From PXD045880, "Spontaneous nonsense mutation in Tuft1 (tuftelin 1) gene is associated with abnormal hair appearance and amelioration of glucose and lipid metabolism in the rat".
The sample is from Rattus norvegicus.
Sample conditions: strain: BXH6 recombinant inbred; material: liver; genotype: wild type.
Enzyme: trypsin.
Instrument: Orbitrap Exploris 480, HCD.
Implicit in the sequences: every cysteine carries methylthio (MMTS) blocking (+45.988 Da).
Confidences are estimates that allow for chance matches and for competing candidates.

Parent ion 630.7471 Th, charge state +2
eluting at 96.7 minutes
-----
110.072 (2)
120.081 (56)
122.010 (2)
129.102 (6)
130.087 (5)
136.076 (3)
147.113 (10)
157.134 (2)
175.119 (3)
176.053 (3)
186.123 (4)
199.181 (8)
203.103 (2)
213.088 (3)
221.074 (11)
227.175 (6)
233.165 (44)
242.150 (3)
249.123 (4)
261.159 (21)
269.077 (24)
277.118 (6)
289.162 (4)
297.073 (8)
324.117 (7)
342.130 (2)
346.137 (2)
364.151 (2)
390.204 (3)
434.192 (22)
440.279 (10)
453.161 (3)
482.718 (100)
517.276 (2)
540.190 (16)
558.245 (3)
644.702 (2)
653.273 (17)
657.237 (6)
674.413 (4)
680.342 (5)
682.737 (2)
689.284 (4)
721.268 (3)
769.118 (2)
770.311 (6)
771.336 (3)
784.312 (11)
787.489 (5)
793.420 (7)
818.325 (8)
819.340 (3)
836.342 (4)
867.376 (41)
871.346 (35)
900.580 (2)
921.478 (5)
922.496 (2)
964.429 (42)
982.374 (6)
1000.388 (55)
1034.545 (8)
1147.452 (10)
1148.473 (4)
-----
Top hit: FCPPLCTMEK
Est. probability: 90%
Alternative assignments: none
Modifications: only the fixed ones; Monoisotopic mass: 1259.4881 Da; Precursor neutral mass: 1259.480 Da; Order not shown by the fragments: F1-C2, P4-L5, C6-E9
Annotation:
y1 147.113
y5 657.237
y7 867.376
y7^2 434.192
y8 964.429
y8^2 482.718
b2 297.073
y1-18 129.102
y1-17 130.087
a2 269.077
int PPLCT 558.245
int PPLCTM 689.284
int PLCTME 721.268
imm F 120.081
Likely also present: LFESMLSECR (2+, m/z 630.78): y1 175.119, b2 261.159, y2 324.117, b3 390.204, y3 453.161, y4 540.190, y5 653.273, y6 784.312, y7 871.346, y8 1000.388, y9 1147.452